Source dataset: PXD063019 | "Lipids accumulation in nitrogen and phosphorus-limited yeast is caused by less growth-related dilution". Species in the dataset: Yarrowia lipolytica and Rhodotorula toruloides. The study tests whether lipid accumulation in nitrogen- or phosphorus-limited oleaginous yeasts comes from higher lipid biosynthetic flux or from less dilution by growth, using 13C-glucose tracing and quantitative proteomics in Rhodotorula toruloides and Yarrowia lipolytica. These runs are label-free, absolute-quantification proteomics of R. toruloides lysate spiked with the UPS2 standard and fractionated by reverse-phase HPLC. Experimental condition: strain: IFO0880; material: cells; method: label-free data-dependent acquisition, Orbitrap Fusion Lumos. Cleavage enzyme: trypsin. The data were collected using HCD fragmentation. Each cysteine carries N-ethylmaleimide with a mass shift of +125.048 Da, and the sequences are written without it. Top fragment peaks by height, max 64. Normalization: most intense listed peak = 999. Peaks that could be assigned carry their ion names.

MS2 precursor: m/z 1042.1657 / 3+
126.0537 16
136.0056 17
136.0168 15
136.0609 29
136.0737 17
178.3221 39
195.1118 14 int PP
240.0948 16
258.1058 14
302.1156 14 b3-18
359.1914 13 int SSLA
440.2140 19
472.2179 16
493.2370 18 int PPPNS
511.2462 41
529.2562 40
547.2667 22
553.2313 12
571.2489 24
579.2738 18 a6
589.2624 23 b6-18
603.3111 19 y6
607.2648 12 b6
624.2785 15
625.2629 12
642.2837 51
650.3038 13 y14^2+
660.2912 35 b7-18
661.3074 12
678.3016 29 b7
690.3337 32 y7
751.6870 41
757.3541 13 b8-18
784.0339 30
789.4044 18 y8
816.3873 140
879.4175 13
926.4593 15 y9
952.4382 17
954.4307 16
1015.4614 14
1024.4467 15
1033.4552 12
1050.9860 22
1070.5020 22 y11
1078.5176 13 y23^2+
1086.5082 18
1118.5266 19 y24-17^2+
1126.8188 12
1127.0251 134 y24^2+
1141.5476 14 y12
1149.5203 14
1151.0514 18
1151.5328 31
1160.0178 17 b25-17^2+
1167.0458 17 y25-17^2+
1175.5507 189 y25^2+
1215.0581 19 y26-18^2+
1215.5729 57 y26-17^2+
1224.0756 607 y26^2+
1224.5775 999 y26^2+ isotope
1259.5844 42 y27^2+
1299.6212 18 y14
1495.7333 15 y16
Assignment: MSTSSLAPPPPNSSSTSPVSAASGHVSNAAAEK - high, 90%
Chemical formula: C129H210N38O50S | Calculated mass: 3123.4779 Da | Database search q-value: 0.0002 | Taxon: Rhodotorula toruloides | Precursor neutral mass: 3123.475 Da